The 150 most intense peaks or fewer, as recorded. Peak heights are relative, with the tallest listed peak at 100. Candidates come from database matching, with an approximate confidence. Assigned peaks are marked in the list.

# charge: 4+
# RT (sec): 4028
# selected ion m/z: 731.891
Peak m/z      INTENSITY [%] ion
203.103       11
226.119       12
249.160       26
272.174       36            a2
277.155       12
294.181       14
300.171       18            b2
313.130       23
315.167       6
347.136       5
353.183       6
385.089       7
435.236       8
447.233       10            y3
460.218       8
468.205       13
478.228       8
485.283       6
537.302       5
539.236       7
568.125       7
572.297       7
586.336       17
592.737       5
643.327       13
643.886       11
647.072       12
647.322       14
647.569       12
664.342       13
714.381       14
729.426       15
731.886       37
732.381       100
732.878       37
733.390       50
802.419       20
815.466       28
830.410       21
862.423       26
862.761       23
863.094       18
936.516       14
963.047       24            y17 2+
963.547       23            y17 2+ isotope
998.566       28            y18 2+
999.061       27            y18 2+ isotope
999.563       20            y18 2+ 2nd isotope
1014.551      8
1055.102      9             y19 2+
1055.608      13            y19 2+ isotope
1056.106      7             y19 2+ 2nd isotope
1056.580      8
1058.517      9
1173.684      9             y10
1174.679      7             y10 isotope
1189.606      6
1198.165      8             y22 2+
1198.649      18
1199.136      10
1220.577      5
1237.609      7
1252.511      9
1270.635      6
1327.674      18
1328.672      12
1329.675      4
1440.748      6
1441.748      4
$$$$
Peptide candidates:
* IWTEDGNLASTLGQHKGPIFALKWNK (90%)
Modifications: none
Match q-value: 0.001
Source protein: F-box-like/WD repeat-containing protein TBL1X (Tbl1x, Q9QXE7)
Location: 264-289
Precursor neutral mass: 2923.535 Da

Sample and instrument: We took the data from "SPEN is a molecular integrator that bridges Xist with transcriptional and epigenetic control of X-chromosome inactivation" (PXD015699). Sample: Mus musculus. Sample details: material: nuclear extract; extract: GFP-trap immunoprecipitate. The peptides come from proteins digested with trypsin. The mass spectrometer used was Q Exactive HF-X, with HCD as the fragmentation method.